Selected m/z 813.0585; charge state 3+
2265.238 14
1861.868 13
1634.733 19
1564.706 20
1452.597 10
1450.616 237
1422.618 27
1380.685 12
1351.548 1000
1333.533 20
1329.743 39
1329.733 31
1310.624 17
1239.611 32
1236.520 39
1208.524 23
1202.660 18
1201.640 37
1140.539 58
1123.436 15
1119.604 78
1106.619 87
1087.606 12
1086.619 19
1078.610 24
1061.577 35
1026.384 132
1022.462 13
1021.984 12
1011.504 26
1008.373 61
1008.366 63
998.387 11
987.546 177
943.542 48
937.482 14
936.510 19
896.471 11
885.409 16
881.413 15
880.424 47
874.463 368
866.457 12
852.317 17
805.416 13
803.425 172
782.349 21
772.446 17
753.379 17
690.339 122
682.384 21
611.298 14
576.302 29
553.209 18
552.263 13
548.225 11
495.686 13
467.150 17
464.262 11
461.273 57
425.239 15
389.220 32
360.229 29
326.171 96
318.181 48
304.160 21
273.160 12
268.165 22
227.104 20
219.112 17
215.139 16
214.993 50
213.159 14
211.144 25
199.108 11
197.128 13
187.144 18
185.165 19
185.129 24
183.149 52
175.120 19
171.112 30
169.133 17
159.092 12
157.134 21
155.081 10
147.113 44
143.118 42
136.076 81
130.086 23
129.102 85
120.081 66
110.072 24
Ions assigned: 110.072: Imm-H, 129.102: y1-H2O, 130.086: y1-NH3, 147.113: y1, 157.134: int IA-CO, 159.092: Imm-W, 183.149: int PL-CO, 185.129: int IA, 185.165: int VI-CO, 211.144: int PL, 213.159: int VI, 326.171: int PLD, 360.229: y4, 425.239: int PLDV, 461.273: y5, 467.150: b3, 576.302: y6, 690.339: y7, 782.349: b14^2, 803.425: y8, 852.317: b7, 874.463: y9, 987.546: y10, 998.387: a9, 1008.373: b9-H2O, 1026.384: b9, 1086.619: y11, 1123.436: b10, 1201.640: y12, 1208.524: a11, 1236.520: b11, 1333.533: b12-H2O, 1351.548: b12, 1422.618: a13, 1450.616: b13, 1634.733: b15, 1861.868: b17
Candidates, best first: {"C[Pyro-carbamidomethyl]WHGRGDSSPLDVIAINDTGGVK": "medium"}
Precursor neutral mass: 2436.154 Da

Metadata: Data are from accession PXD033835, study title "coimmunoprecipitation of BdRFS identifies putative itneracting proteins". The sample is from Brachypodium distachyon. Sample details: material: leaf; health: healthy; extract: co-immunoprecipitation eluate, in-gel trypsin digest. Protease for the digest: trypsin. The peptides were measured on Q Exactive HF. Peaks come from MaxQuant's processed lists, in which most multiply charged fragments are given as 1+.